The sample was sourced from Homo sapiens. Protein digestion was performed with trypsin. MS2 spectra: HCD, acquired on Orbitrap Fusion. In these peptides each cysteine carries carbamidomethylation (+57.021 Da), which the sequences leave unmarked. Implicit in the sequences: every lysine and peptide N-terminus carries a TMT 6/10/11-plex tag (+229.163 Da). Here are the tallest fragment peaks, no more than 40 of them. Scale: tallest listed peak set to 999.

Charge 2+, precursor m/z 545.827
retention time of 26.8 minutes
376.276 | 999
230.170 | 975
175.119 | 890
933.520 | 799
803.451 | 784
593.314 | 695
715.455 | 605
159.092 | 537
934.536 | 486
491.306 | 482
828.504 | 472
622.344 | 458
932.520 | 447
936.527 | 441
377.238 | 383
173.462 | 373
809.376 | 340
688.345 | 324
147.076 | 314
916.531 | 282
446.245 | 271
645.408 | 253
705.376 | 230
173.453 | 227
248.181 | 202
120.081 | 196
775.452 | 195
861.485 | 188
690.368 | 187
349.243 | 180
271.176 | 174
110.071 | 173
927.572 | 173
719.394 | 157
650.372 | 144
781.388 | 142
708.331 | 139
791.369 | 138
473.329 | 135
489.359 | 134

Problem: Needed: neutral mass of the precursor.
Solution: 1089.639 Da, where the mass equals 2 times (m/z − 1.00728).

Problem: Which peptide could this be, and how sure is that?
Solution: SEFPLLR
Confidence: high

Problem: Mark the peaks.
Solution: 120.08 [imm. F]; 175.12 [y1]; 230.17 [cleaved tag]; 271.18 [y2-NH3]; 446.25 [b2]; 593.31 [b3]; 645.41 [y5]; 690.37 [b4]; 775.45 [a5]; 803.45 [b5]; 916.53 [b6]

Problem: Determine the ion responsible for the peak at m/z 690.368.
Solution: m/z 690.368 is b4: the first 4 residues (SEFP), charge 1+.

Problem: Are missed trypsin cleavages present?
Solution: No.